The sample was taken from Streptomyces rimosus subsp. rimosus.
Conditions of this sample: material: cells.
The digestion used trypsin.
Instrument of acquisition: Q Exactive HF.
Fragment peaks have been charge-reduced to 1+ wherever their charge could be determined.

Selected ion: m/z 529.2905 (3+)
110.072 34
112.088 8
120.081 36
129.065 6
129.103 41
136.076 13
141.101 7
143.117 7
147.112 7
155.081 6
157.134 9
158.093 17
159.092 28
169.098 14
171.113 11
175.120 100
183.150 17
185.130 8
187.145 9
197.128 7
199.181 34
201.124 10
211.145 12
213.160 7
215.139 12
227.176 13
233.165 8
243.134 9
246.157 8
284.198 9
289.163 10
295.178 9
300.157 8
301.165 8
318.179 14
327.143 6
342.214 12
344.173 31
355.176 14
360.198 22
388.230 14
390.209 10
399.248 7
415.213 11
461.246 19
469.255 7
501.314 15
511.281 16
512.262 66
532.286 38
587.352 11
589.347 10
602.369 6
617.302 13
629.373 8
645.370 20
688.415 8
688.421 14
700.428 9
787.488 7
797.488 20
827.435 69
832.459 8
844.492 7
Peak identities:
- 175.120: y1 +R
- 289.163: y3 +GG
- 360.198: y4 +A
- 461.246: y5 +T
- 532.286: y6 +A
- 645.370: y7 +L
- 227.176: b2 +LL
- 158.093: y1-17
- 199.181: a2
- 112.088: immonium R-17
Likeliest peptide: LLSDAAQELLATAGGR (confidence 90%)
Molecular formula: C67H116N20O24
Precursor error: +1.6 ppm
Intensity explained: 27%
Bond coverage: 7 of 15
Taxon: Streptomyces rimosus
Precursor neutral mass: 1584.850 Da